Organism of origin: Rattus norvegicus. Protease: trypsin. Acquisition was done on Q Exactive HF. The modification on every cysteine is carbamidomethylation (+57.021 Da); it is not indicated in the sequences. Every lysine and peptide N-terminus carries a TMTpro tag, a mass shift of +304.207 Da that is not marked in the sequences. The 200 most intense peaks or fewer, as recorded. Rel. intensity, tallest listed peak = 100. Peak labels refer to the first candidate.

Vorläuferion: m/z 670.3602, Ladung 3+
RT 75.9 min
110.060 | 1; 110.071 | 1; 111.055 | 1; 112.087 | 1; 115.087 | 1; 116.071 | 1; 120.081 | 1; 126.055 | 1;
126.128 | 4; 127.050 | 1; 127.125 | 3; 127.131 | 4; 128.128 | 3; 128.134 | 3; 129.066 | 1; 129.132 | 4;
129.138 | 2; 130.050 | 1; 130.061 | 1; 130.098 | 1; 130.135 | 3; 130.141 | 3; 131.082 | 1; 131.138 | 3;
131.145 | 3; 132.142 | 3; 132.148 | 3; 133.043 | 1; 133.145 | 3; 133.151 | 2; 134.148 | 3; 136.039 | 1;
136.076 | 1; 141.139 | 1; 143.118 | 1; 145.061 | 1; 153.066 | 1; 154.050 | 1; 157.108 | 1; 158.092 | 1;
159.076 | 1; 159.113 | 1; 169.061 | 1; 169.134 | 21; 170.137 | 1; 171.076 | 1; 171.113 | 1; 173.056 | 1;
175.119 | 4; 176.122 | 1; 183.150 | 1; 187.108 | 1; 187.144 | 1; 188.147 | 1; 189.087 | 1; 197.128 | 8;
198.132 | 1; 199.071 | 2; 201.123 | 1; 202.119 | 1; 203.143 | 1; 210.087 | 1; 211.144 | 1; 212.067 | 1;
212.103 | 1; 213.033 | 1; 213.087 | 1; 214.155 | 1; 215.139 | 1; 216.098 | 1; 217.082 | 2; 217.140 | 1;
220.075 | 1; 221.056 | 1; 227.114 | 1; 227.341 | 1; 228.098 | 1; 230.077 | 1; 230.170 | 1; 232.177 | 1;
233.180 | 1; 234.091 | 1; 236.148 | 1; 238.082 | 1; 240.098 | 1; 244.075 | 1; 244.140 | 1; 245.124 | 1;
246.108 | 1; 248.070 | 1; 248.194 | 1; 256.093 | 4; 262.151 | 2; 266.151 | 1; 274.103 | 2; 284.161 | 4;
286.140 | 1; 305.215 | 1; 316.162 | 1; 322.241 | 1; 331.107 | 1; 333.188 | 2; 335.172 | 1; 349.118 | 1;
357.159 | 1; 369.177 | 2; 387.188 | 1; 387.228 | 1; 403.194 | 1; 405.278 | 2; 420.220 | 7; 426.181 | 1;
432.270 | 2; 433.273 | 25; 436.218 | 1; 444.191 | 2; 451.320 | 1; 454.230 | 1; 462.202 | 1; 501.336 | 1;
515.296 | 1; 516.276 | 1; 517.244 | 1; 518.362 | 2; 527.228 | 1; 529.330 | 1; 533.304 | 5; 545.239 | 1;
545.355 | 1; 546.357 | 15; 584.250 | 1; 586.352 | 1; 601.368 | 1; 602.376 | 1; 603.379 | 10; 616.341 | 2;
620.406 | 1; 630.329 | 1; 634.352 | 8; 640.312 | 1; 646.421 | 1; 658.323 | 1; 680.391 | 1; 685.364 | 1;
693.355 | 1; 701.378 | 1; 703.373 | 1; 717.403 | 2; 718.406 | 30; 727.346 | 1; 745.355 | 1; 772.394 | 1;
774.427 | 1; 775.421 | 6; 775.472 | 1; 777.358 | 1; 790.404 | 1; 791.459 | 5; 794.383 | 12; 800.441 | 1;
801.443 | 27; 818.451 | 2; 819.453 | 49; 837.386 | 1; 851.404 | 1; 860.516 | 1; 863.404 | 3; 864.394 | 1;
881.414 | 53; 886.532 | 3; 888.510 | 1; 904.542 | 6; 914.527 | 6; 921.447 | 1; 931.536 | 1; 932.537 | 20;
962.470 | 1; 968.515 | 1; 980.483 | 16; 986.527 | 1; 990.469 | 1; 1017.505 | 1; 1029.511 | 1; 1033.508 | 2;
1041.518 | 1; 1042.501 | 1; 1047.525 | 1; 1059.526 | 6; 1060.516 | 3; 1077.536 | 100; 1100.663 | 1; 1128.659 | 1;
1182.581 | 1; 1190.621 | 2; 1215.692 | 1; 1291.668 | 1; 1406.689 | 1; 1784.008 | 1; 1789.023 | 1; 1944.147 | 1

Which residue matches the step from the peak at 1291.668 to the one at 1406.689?
The gap amounts to 115.021; the matching residue is aspartate (D) at residue mass 115.027.

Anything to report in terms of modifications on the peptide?
The answer is no.

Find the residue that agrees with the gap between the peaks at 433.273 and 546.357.
The observed gap, 113.084, agrees with the residue mass of leucine or isoleucine (L/I), 113.084.

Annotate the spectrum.
175.119  y1+ +R
262.151  y2+ +S
333.188  y3+ +A
420.220  y4+ +S
533.304  y5+ +I
634.352  y6+ +T
794.383  y7+ +C
881.414  y8+ +S
980.483  y9+ +V
1077.536  y10+ +P
1190.621  y11+ +L
1291.668  y12+ +T
1406.689  y13+ +D
433.273  b1+ +Q
546.357  b2+ +I
603.379  b3+ +G
718.406  b4+ +D
819.453  b5+ +T
932.537  b6+ +L
1128.659  b8+ +PV
1215.692  b9+ +S
157.108  y1-H2O+
158.092  y1-NH3+
244.140  y2-H2O+
245.124  y2-NH3+
316.162  y3-NH3+
403.194  y4-NH3+
515.296  y5-H2O+
516.276  y5-NH3+
616.341  y6-H2O+
777.358  y7-NH3+
863.404  y8-H2O+
864.394  y8-NH3+
962.470  y9-H2O+
1059.526  y10-H2O+
1060.516  y10-NH3+
529.330  b2-NH3+
586.352  b3-NH3+
701.378  b4-NH3+
801.443  b5-H2O+
914.527  b6-H2O+
405.278  a1+
518.362  a2+
791.459  a5+
904.542  a6+
1100.663  a8+
131.082  internal SA-CO
143.118  internal IG-CO
145.061  internal GD-CO
159.076  internal SA
159.113  internal VS-CO
169.134  internal PV-CO
171.113  internal IG
173.056  internal GD
183.150  internal LP-CO
187.108  internal VS
187.144  internal TL-CO
189.087  internal DT-CO
197.128  internal PV
199.071  internal DT-H2O
201.123  internal IS
211.144  internal LP
215.139  internal TL
217.082  internal DT
220.075  internal SC-CO
228.098  internal SAS-H2O
246.108  internal SAS
248.070  internal SC
256.093  internal GDT-H2O
266.151  internal PVS-H2O
274.103  internal GDT
284.161  internal PVS
286.140  internal IGD
331.107  internal SCT-H2O
349.118  internal SCT
387.188  internal IGDT
444.191  internal PVSC
462.202  internal SCTI
545.239  internal PVSCT
658.323  internal PVSCTI
112.087  imm R-NH3
133.043  imm C(cam)
305.215  whole tag
126.128  reporter
127.125  reporter
127.131  reporter
128.128  reporter
128.134  reporter
129.132  reporter
129.138  reporter
130.135  reporter
130.141  reporter
131.138  reporter
131.145  reporter
132.142  reporter
132.148  reporter
133.145  reporter
133.151  reporter
134.148  reporter
170.137  internal PV-CO isotope
176.122  y1+ isotope
188.147  internal TL-CO isotope
198.132  internal PV isotope

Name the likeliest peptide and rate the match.
QIGDTLPVSCTISASR
Match confidence: 99%

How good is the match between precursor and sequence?
Theoretical m/z = 670.3601, thus error = +0.2 ppm.